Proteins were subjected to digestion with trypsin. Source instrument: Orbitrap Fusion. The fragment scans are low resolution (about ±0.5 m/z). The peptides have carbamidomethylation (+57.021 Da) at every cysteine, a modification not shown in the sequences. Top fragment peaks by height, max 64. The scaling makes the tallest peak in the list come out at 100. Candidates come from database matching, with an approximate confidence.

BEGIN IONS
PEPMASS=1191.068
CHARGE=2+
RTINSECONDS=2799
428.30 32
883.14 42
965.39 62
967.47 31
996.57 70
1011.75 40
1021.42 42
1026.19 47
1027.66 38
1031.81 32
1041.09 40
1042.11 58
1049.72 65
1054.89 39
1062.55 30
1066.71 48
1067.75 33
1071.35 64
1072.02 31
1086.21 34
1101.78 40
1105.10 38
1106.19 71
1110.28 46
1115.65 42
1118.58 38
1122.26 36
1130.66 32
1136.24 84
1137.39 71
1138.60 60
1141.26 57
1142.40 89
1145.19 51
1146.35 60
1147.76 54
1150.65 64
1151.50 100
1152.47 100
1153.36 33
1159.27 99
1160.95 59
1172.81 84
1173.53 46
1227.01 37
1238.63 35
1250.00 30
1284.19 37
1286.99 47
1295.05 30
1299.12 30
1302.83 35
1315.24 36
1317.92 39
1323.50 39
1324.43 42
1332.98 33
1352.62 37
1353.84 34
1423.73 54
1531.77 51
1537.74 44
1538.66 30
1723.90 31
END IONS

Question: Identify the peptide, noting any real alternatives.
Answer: GLLGIGM(ox)WNANCLDYSGDPIAK (confidence 99%)

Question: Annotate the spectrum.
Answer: [(1106.19, "y20++"), (1049.72, "y19++"), (965.39, "y9+"), (1423.73, "y13+"), (1531.77, "b14+"), (1537.74, "y14+"), (1352.62, "y12+"), (1238.63, "y11+"), (428.30, "y4+"), (1723.90, "y15+"), (1538.66, "y14+ isotope")]

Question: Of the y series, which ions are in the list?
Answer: y4, y9, y11, y12, y13, y14, y15, y19 and y20.